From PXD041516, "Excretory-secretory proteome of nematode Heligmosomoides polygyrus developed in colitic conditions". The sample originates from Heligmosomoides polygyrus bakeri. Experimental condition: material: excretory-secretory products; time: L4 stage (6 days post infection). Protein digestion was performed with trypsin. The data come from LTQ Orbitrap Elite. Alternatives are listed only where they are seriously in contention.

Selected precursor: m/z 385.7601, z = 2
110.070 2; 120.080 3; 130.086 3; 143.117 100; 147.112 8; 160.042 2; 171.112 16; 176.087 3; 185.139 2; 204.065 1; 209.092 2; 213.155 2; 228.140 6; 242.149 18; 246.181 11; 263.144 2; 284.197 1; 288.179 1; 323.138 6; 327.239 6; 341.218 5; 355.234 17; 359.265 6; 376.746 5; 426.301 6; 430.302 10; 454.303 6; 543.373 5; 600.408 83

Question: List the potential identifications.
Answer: {"GIGLALVK": 0.98}

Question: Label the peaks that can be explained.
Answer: 130.09 = y1-NH3 | 143.12 = a2 | 147.11 = y1 | 171.11 = b2 | 242.15 = internal-GLA | 246.18 = y2 | 284.20 = internal-IGL | 341.22 = b4 | 355.23 = internal-IGLA | 359.27 = y3 | 430.30 = y4 | 600.41 = y6